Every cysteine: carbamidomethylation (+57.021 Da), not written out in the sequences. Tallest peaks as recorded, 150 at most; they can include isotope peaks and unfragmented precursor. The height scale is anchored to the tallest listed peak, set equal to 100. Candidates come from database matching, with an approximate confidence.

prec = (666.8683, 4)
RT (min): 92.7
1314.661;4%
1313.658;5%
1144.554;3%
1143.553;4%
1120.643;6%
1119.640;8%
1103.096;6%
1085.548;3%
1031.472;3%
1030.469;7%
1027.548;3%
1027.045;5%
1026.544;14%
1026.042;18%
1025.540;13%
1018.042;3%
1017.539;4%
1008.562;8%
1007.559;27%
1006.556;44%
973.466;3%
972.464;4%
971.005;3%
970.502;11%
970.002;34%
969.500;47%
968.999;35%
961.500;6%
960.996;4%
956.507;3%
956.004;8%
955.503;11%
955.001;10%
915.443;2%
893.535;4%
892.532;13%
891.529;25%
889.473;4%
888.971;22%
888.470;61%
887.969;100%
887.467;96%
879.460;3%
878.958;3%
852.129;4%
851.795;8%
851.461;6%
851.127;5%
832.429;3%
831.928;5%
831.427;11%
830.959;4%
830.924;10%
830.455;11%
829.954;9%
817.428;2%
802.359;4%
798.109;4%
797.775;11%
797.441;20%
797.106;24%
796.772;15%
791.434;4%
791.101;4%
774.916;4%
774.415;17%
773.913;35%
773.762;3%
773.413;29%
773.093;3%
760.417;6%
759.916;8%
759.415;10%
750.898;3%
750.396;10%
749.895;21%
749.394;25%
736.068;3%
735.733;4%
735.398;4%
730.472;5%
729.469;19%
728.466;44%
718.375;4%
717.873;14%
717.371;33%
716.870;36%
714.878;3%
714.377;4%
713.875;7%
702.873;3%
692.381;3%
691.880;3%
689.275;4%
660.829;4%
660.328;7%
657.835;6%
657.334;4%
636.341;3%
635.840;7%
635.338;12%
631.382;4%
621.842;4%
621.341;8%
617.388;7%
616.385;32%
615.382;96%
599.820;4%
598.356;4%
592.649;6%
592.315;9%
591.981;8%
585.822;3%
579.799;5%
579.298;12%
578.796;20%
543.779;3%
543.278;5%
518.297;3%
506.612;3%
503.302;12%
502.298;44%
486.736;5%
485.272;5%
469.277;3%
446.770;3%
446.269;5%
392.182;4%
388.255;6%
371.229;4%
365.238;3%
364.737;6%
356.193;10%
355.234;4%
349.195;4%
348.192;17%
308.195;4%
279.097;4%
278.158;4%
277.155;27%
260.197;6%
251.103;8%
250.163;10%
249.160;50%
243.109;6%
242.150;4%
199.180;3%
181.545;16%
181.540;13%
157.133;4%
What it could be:
* LYALGLIHANHGGDIIDYLLNQLK (very high, 99%)
Chemical formula: C123H194N32O34 | Monoisotopic mass: 2663.4435 Da | Bond coverage: 16 of 23 | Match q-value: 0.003
Fragment assignments: 260.197 is y2 +LK; 388.255 is y3 +Q; 502.298 is y4 +N; 615.382 is y5 +L; 308.195 is y5 2+; 728.466 is y6 +L; 364.737 is y6 2+; 891.529 is y7 +Y; 446.269 is y7 2+; 1006.556 is y8 +D; 1119.640 is y9 +I; 960.996 is y17 2+; 1017.539 is y18 2+ +I; 735.398 is y20 3+ +GL; 773.093 is y21 3+ +L; 796.772 is y22 3+ +A; 851.127 is y23 3+ +Y; 277.155 is b2 +LY; 348.192 is b3 +A; 518.297 is b5 +LG; 631.382 is b6 +L; 716.870 is b14 2+; 773.413 is b15 2+ +I; 829.954 is b16 2+ +I; 887.467 is b17 2+ +D; 591.981 is b17 3+; 968.999 is b18 2+ +Y; 1025.540 is b19 2+ +L; 371.229 is y3-NH3; 485.272 is y4-NH3; 598.356 is y5-NH3; 878.958 is b17-NH3 2+; 249.160 is a2; 242.150 is int QL; 243.109 is int NQ; 251.103 is int DY-CO; 279.097 is int DY; 355.234 is int ALGL; 356.193 is int LNQ; 392.182 is int IDY; 469.277 is int LLNQ; 250.163 is a2 iso1; 278.158 is b2 iso1; 349.195 is b3 iso1; 365.238 is y6 2+ iso1; 446.770 is y7 2+ iso1; 503.302 is y4 iso1; 592.315 is b17 3+ iso1; 592.649 is b17 3+ iso2; 616.385 is y5 iso1; 617.388 is y5 iso2; 717.371 is b14 2+ iso1; 717.873 is b14 2+ iso2; 718.375 is b14 2+ iso3; 729.469 is y6 iso1; 730.472 is y6 iso2; 735.733 is y20 3+ iso1; 736.068 is y20 3+ iso2; 773.913 is b15 2+ iso1; 774.415 is b15 2+ iso2; 774.916 is b15 2+ iso3; 797.106 is y22 3+ iso1; 797.441 is y22 3+ iso2; 797.775 is y22 3+ iso3; 830.455 is b16 2+ iso1; 830.959 is b16 2+ iso2; 851.461 is y23 3+ iso1; 851.795 is y23 3+ iso2; 852.129 is y23 3+ iso3; 879.460 is b17-NH3 2+ iso1; 887.969 is b17 2+ iso1; 888.470 is b17 2+ iso2; 888.971 is b17 2+ iso3; 892.532 is y7 iso1; 893.535 is y7 iso2; 961.500 is y17 2+ iso1; 969.500 is b18 2+ iso1; 970.002 is b18 2+ iso2; 970.502 is b18 2+ iso3; 1007.559 is y8 iso1; 1008.562 is y8 iso2; 1018.042 is y18 2+ iso1; 1026.042 is b19 2+ iso1; 1026.544 is b19 2+ iso2; 1027.045 is b19 2+ iso3; 1120.643 is y9 iso1

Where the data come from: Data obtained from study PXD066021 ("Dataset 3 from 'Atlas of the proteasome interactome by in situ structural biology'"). Taxonomy: Homo sapiens. Peptides were produced with trypsin as the protease. Recorded on Orbitrap Eclipse.